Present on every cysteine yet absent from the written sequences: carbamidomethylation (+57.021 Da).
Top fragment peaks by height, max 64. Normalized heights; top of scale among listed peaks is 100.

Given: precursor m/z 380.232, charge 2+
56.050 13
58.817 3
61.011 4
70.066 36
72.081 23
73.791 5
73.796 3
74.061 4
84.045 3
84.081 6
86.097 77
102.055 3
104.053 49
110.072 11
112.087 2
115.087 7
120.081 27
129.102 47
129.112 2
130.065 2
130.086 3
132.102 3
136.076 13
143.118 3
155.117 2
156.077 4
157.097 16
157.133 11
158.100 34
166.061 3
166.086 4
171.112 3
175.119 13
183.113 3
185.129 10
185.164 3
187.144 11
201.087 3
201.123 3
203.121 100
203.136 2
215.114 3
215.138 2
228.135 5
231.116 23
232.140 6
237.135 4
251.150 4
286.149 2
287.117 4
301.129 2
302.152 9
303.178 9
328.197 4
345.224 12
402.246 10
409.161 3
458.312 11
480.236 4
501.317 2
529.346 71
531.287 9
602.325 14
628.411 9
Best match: MVALLGR
Estimated confidence: 99%
Next best: none close
Modifications: none; Chemical formula: C33H62N10O8S; Theoretical neutral mass: 758.4473 Da; Matched intensity: 56%; Backbone bonds with an ion: 6 of 6; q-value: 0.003; Taxon: Nematostella vectensis; Observed mass: 758.449 Da; Stretches of unproven order: none
Peak labels:
56.050 13 ?
58.817 3 ?
61.011 4 ?
70.066 36 ?
72.081 23 imm V
73.791 5 ?
73.796 3 ?
74.061 4 ?
84.045 3 ?
84.081 6 ?
86.097 77 imm L/I
102.055 3 ?
104.053 49 imm M
110.072 11 ?
112.087 2 imm R-17
115.087 7 ?
120.081 27 ?
129.102 47 ?
129.112 2 imm R
130.065 2 ?
130.086 3 ?
132.102 3 ?
136.076 13 ?
143.118 3 internal-VA-28
155.117 2 ?
156.077 4 ?
157.097 16 ?
157.133 11 internal-AL-28
158.100 34 ?
166.061 3 ?
166.086 4 ?
171.112 3 internal-VA
175.119 13 y1
183.113 3 ?
185.129 10 internal-AL
185.164 3 ?
187.144 11 ?
201.087 3 ?
201.123 3 ?
203.121 100 a2
203.136 2 ?
215.114 3 y2-17
215.138 2 ?
228.135 5 ?
231.116 23 b2
232.140 6 y2
237.135 4 ?
251.150 4 ?
286.149 2 ?
287.117 4 ?
301.129 2 ?
302.152 9 b3
303.178 9 ?
328.197 4 y3-17
345.224 12 y3
402.246 10 ?
409.161 3 ?
458.312 11 y4
480.236 4 ?
501.317 2 ?
529.346 71 y5
531.287 9 ?
602.325 14 ?
628.411 9 y6

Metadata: Organism of origin: Nematostella vectensis. Protein cleavage by trypsin. The mass spectrometer used was Q Exactive, with HCD as the fragmentation method.